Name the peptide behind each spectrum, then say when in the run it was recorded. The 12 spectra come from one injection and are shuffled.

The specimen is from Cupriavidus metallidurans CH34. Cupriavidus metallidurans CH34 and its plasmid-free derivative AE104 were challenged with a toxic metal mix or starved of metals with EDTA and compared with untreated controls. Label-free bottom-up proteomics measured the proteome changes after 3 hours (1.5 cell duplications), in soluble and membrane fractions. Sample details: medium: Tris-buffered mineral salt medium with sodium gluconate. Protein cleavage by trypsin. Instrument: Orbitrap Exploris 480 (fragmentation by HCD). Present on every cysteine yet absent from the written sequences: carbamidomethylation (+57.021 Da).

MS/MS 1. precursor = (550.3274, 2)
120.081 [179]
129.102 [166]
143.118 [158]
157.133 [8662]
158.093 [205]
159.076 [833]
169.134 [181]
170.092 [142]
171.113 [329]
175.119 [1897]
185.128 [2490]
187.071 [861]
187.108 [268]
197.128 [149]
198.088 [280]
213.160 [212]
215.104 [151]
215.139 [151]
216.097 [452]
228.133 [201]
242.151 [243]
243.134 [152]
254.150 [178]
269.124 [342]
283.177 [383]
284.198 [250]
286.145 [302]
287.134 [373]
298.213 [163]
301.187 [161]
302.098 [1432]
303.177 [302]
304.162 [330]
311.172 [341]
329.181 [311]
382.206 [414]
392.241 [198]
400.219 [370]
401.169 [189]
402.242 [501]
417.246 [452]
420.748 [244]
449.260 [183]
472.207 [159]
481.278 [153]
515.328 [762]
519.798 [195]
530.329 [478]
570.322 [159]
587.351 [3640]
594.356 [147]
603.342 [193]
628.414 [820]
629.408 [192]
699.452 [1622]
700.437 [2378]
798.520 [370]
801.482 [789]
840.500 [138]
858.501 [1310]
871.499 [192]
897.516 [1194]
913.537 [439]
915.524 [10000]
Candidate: ALGGTLGLLER
ID confidence: 99%
Competing matches: none close
Marked peaks: int. LG-CO = 143.118; a2 = 157.133; y1-NH3 = 158.093; int. GT = 159.076; int. LG = 171.113; y1 = 175.119; b2 = 185.128; int. TL-H2O = 197.128; int. GGT-H2O = 198.088; int. TL = 215.139; int. GGT = 216.097; int. LGG = 228.133; b3 = 242.151; int. LE = 243.134; int. LGL = 284.198; y2-NH3 = 287.134; y2 = 304.162; int. LGGT = 329.181; b5-H2O = 382.206; y7-H2O^2+ = 392.241; b5 = 400.219; y3 = 417.246; y8-H2O^2+ = 420.748; y9-H2O^2+ = 449.260; y4 = 530.329; b7 = 570.322; y5 = 587.351; y6 = 700.437; y7 = 801.482; y8-H2O = 840.500; y8 = 858.501; y9-H2O = 897.516; y9 = 915.524
Eluted at 88.4 min

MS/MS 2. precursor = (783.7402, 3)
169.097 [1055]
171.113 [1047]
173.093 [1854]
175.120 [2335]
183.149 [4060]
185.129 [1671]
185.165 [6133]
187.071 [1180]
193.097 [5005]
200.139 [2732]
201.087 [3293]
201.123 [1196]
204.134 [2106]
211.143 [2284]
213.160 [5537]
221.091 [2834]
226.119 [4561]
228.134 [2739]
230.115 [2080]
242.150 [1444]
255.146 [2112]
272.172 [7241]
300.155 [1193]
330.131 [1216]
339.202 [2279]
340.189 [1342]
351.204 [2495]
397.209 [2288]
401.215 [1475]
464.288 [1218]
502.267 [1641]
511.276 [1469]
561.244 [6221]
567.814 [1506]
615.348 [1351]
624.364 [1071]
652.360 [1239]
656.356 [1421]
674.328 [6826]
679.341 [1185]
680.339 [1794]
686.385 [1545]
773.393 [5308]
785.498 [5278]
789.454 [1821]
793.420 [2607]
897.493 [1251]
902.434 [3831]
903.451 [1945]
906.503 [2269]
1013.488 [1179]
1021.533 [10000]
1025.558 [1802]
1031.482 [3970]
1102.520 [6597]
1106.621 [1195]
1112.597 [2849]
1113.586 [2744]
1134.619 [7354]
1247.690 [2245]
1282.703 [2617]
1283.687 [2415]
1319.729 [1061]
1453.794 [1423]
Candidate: SAALAEHLLDLIAEEVLCEPR
ID confidence: 99%
Competing matches: none close
Marked peaks: int. AE-CO = 173.093; y1 = 175.120; int. AL = 185.129; int. VL-CO = 185.165; int. AE = 201.087; int. VL = 213.160; b3 = 230.115; y2-NH3 = 255.146; y2 = 272.172; int. AEE = 330.131; b8^2+ = 397.209; y3 = 401.215; b10-H2O^2+ = 502.267; b10^2+ = 511.276; y4 = 561.244; b11^2+ = 567.814; b12-H2O^2+ = 615.348; b12^2+ = 624.364; y5 = 674.328; b7 = 680.339; y6 = 773.393; b8 = 793.420; y7 = 902.434; b9 = 906.503; y8-H2O = 1013.488; b10 = 1021.533; y8 = 1031.482; y9 = 1102.520; a11 = 1106.621; b11 = 1134.619; b12 = 1247.690
Eluted at 173.3 min

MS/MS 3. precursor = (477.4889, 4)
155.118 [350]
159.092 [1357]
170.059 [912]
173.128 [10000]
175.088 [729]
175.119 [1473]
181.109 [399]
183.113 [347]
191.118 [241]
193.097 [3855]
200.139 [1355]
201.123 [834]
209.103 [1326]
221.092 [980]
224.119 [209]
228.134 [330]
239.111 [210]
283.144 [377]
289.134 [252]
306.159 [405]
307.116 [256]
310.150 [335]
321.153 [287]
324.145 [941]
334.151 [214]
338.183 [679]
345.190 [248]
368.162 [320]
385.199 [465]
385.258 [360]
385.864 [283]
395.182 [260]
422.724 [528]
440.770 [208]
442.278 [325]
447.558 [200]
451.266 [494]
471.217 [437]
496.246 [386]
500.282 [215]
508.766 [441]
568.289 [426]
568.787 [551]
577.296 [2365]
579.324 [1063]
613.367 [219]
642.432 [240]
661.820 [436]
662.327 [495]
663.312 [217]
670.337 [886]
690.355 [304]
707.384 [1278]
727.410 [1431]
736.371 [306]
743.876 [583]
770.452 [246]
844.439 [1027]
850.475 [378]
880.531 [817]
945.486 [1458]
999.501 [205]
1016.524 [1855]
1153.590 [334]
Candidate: SIGYFWHATHQQIYR
ID confidence: 99%
Competing matches: none close
Marked peaks: imm W = 159.092; a2 = 173.128; y1 = 175.119; int. HA-CO = 181.109; b2-H2O = 183.113; int. GY-CO = 193.097; b2 = 201.123; int. HA = 209.103; int. GY = 221.092; int. HAT = 310.150; y2-NH3 = 321.153; int. WH = 324.145; y2 = 338.183; int. GYF = 368.162; y9^3+ = 385.199; int. WHA = 395.182; y6^2+ = 422.724; y3 = 451.266; int. FWH = 471.217; y11^3+ = 496.246; y8^2+ = 508.766; y9-H2O^2+ = 568.289; y9-NH3^2+ = 568.787; y9^2+ = 577.296; y4 = 579.324; y10-NH3^2+ = 661.820; y10-NH3^2+ iso1 = 662.327; y10^2+ = 670.337; y5-NH3 = 690.355; y5 = 707.384; y11^2+ = 743.876; y6 = 844.439; y7 = 945.486; y8-NH3 = 999.501; y8 = 1016.524; y9 = 1153.590
Eluted at 72.1 min

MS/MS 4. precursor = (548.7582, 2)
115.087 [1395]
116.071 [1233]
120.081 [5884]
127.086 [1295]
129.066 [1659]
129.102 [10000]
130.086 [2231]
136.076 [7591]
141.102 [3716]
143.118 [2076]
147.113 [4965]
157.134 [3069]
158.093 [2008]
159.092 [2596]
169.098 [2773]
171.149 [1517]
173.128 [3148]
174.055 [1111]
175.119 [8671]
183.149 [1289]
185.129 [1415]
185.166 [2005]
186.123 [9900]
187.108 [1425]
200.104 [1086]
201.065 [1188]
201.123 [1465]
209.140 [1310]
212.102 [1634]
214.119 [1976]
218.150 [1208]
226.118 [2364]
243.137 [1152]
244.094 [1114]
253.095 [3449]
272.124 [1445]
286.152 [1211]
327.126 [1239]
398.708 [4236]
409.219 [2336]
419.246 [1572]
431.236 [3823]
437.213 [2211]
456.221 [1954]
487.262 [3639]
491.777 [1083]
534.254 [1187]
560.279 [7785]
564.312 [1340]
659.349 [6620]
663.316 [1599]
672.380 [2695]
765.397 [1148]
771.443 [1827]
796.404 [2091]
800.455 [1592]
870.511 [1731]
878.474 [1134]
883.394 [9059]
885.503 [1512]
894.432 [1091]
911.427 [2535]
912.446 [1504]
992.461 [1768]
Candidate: NVGYEDLMR
ID confidence: 90%
Competing matches: none close
Marked peaks: imm Y = 136.076; y1-NH3 = 158.093; y1 = 175.119; a2 = 186.123; b2 = 214.119; y3 = 419.246; y5 = 663.316; y7 = 883.394
Eluted at 61.9 min

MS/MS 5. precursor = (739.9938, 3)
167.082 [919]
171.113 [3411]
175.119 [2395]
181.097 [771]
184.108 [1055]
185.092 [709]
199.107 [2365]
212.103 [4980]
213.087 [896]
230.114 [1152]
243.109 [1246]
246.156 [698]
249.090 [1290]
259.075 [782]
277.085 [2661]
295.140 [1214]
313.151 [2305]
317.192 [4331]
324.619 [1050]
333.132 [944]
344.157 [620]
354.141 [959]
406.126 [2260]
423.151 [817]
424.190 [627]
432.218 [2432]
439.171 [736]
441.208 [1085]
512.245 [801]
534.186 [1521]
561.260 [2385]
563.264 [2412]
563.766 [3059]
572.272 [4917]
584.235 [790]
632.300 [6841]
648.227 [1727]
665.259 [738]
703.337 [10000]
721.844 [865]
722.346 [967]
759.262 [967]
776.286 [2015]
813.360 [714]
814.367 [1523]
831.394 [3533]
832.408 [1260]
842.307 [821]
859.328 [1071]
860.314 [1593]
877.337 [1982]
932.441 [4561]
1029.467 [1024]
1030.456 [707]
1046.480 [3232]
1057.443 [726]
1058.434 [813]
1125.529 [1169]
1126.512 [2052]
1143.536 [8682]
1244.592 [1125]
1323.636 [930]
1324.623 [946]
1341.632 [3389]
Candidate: M[+15.9949]EEQNQTPTPNTQAAEDAAR
ID confidence: 99%
Competing matches: none close
Marked peaks: int. TP-CO = 171.113; y1 = 175.119; int. TP-H2O = 181.097; int. PN-CO = 184.108; int. TP = 199.107; int. PN = 212.103; b2-CH4SO = 213.087; int. QT = 230.114; int. QN = 243.109; y2 = 246.156; a2 = 249.090; b2-H2O = 259.075; b2 = 277.085; int. TPN-H2O = 295.140; int. TPN = 313.151; y3 = 317.192; int. NQT = 344.157; b3 = 406.126; y4 = 432.218; int. NQTP = 441.208; int. PNTQA = 512.245; b4 = 534.186; y5 = 561.260; y11-H2O^2+ = 563.264; y11-NH3^2+ = 563.766; y11^2+ = 572.272; y6 = 632.300; b5 = 648.227; y7 = 703.337; y14^2+ = 721.844; y14^2+ iso1 = 722.346; b6-NH3 = 759.262; b6 = 776.286; y8-NH3 = 814.367; y8 = 831.394; b7-H2O = 859.328; b7-NH3 = 860.314; b7 = 877.337; y9 = 932.441; y10-NH3 = 1029.467; y10 = 1046.480; y11-H2O = 1125.529; y11-NH3 = 1126.512; y11 = 1143.536; y12 = 1244.592; y13-H2O = 1323.636; y13-NH3 = 1324.623; y13 = 1341.632
Eluted at 34.5 min

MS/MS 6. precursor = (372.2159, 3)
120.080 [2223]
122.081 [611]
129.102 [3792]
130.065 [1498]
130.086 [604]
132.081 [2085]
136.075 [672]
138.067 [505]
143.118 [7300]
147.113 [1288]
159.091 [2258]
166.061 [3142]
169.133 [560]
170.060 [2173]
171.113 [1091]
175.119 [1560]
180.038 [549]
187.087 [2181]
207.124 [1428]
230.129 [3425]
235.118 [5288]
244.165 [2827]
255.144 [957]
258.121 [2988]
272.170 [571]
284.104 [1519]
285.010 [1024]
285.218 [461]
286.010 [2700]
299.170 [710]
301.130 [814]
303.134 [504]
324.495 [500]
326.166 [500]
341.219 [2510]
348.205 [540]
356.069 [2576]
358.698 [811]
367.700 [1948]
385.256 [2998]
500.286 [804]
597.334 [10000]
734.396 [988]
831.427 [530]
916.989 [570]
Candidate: GLLPHPDLPR
ID confidence: 99%
Competing matches: none close
Marked peaks: a2 = 143.118; b2 = 171.113; y1 = 175.119; y2-NH3 = 255.144; y2 = 272.170; y5^2+ = 299.170; int. LPH = 348.205; y6-H2O^2+ = 358.698; y6^2+ = 367.700; y3 = 385.256; y4 = 500.286; y5 = 597.334; y6 = 734.396
Eluted at 69.4 min

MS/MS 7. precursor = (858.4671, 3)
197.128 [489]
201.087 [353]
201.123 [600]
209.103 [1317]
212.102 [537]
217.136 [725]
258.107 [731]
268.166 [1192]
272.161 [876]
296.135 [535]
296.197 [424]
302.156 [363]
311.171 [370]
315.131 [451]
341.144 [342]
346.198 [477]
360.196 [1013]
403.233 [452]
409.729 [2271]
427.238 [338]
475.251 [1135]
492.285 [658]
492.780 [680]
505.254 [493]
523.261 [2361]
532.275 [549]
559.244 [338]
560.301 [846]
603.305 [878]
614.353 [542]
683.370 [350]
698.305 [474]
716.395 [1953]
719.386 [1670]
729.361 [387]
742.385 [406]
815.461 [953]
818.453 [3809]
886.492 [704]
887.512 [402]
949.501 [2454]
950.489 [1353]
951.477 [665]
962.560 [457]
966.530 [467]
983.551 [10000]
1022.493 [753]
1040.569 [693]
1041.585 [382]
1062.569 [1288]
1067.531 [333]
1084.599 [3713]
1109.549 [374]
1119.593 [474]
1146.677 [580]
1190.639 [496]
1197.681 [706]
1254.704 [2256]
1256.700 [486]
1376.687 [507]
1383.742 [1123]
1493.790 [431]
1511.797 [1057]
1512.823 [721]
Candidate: AHSLNPVVMIGAEGLTPAVLAEIDR
ID confidence: 99%
Competing matches: none close
Marked peaks: int. PV = 197.128; int. AE = 201.087; int. SL = 201.123; b2 = 209.103; int. NP = 212.102; int. GAE = 258.107; int. PAV = 268.166; int. GLT = 272.161; b3 = 296.135; int. PVV = 296.197; y5^2+ = 302.156; int. NPV = 311.171; int. GAEG = 315.131; b7^2+ = 360.196; y3 = 403.233; b8^2+ = 409.729; int. PVVM = 427.238; b9^2+ = 475.251; y9^2+ = 492.285; b5-H2O = 505.254; b5 = 523.261; y4 = 532.275; b11^2+ = 560.301; y5 = 603.305; y13-H2O^2+ = 683.370; y6 = 716.395; b7 = 719.386; y7 = 815.461; b8 = 818.453; y8 = 886.492; b9 = 949.501; y9-NH3 = 966.530; y9 = 983.551; b10 = 1062.569; y10 = 1084.599; b11 = 1119.593; b12 = 1190.639; y11 = 1197.681; y12 = 1254.704; b14 = 1376.687; y13 = 1383.742; y15-H2O = 1493.790; y15 = 1511.797
Eluted at 148.2 min

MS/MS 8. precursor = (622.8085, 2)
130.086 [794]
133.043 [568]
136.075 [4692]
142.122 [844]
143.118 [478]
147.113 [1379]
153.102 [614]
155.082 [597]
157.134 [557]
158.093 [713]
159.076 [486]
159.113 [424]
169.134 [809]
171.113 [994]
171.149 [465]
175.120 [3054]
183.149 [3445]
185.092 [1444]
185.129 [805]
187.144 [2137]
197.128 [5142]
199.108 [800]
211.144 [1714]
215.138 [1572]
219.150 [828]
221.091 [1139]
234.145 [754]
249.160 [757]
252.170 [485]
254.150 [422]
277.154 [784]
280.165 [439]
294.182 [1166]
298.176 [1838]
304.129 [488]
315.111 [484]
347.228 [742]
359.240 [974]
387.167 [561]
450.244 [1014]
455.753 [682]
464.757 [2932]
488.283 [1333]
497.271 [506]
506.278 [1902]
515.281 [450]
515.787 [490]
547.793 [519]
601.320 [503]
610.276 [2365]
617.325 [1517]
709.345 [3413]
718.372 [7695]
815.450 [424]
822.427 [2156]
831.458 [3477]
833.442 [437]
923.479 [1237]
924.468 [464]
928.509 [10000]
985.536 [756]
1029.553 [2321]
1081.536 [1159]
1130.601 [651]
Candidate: YGTTLVCGFAR
ID confidence: 99%
Competing matches: none close
Marked peaks: imm C(cam) = 133.043; imm Y = 136.075; y1-NH3 = 158.093; y1 = 175.120; b2 = 221.091; b3-H2O = 304.129; y4 = 450.244; y5 = 610.276; b6-H2O = 617.325; y6 = 709.345; y7 = 822.427; y8 = 923.479; y10 = 1081.536
Eluted at 70.9 min

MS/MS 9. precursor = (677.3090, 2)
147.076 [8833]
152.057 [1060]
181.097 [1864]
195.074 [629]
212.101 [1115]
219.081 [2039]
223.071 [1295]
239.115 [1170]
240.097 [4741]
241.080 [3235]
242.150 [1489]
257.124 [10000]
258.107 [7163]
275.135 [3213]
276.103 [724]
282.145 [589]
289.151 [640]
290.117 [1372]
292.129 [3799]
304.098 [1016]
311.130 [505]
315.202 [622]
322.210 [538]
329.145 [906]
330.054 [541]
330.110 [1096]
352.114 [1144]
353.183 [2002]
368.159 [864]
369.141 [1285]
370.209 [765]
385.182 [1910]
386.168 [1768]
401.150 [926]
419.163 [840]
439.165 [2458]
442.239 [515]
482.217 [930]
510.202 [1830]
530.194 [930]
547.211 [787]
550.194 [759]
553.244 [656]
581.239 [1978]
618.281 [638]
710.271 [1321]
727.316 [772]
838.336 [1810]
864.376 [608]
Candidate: YQM[+15.9949]AAEQLQQQ
ID confidence: 99%
Competing matches: none close
Marked peaks: y1 = 147.076; y2-H2O = 257.124; y2-NH3 = 258.107; y2 = 275.135; int. M[+15.9949]AA = 290.117; b2 = 292.129; int. AEQ = 329.145; int. QLQ = 370.209; y3-H2O = 385.182; y3-NH3 = 386.168; b3 = 439.165; b4 = 510.202; a5 = 553.244; b5 = 581.239; b7 = 838.336
Eluted at 31.8 min

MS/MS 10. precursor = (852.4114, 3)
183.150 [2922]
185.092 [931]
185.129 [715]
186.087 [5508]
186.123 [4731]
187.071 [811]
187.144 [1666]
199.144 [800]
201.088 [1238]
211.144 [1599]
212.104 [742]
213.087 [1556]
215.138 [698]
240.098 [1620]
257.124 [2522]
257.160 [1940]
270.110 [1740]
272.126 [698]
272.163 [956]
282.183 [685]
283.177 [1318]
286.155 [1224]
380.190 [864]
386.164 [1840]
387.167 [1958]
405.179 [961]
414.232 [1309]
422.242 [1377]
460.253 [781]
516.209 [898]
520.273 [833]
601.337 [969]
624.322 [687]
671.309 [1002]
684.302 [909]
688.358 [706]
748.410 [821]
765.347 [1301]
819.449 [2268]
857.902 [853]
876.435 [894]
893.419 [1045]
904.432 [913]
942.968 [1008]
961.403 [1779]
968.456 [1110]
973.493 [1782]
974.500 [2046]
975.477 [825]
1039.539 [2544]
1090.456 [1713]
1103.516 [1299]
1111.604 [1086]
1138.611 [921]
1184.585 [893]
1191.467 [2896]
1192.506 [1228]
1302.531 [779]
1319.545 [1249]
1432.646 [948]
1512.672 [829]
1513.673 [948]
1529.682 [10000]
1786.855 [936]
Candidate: NAAEWVVAGKPLQTENYACMFR
ID confidence: 99%
Competing matches: none close
Marked peaks: b2 = 186.087; b3-NH3 = 240.098; b3 = 257.124; int. AGK = 257.160; int. AAE = 272.126; int. GKP = 283.177; b4 = 386.164; int. AEW = 387.167; b6 = 671.309; y5 = 684.302; y12^2+ = 765.347; y14^2+ = 857.902; y15^2+ = 893.419; y16^2+ = 942.968; y7 = 961.403; y8 = 1090.456; y10-NH3 = 1302.531; y10 = 1319.545; y11 = 1432.646; y12-NH3 = 1512.672; y12-NH3 iso1 = 1513.673; y12 = 1529.682
Eluted at 112.7 min

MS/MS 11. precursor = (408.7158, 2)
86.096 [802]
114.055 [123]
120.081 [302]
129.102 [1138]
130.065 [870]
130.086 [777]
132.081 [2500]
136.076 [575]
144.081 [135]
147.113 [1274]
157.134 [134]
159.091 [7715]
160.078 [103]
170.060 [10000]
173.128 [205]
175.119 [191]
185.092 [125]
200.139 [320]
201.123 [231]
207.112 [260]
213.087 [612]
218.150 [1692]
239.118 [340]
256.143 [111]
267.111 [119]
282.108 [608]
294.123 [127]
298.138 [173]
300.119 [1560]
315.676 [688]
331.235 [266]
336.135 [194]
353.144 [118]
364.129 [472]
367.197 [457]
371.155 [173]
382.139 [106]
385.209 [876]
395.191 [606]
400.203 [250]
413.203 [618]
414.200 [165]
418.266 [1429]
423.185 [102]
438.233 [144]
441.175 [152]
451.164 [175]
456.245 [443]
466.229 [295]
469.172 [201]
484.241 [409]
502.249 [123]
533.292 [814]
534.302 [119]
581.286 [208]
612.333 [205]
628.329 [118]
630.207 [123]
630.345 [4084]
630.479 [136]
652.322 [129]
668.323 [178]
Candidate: WPDSIAK
ID confidence: 99%
Competing matches: none close
Marked peaks: imm L/I = 86.096; y1-H2O = 129.102; y1-NH3 = 130.086; y1 = 147.113; imm W = 159.091; int. PD-CO = 185.092; y2-H2O = 200.139; y2-NH3 = 201.123; int. PD = 213.087; y2 = 218.150; a2 = 256.143; int. PDS-H2O = 282.108; int. PDS = 300.119; y6^2+ = 315.676; y3 = 331.235; parent-NH3^2+ = 400.203; int. PDSI = 413.203; y4 = 418.266; int. PDSIA = 484.241; y5 = 533.292; y6-H2O = 612.333; y6 = 630.345
Eluted at 43.2 min

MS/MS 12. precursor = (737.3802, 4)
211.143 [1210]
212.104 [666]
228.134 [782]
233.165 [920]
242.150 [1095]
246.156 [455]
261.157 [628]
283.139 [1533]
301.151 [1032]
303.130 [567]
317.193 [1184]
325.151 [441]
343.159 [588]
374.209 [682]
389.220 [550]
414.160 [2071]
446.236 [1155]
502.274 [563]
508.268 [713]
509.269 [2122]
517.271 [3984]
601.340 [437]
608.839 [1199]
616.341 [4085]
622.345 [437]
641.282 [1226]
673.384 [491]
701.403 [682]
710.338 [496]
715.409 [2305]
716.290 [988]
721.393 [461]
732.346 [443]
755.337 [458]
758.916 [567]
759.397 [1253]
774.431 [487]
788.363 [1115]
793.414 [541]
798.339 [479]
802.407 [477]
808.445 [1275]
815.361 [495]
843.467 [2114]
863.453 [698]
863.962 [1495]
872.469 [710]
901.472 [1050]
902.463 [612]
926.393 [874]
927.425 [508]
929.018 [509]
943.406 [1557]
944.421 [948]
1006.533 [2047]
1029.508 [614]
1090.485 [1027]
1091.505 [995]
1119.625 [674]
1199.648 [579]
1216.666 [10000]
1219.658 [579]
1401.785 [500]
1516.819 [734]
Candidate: TSNPGGSDVQFLQVDGKPLYQVVAEAAR
ID confidence: 99%
Competing matches: none close
Marked peaks: int. PL = 211.143; int. NP = 212.104; int. VQ = 228.134; int. LQ = 242.150; y2 = 246.156; int. DGK = 301.151; b3 = 303.130; y3 = 317.193; int. DVQ = 343.159; int. PLY = 374.209; int. QFL = 389.220; int. PGGSD = 414.160; y4 = 446.236; y5 = 517.271; y11^2+ = 608.839; y6 = 616.341; y13^2+ = 701.403; y7 = 715.409; b8 = 716.290; y14^2+ = 758.916; b9-NH3 = 798.339; y15^2+ = 808.445; b9 = 815.361; y8 = 843.467; y16-H2O^2+ = 863.453; y16-NH3^2+ = 863.962; y16^2+ = 872.469; b10-NH3 = 926.393; y17^2+ = 929.018; b10 = 943.406; y9 = 1006.533; b11 = 1090.485; y10 = 1119.625; y11-NH3 = 1199.648; y11 = 1216.666; y13 = 1401.785; y14 = 1516.819
Eluted at 132.0 min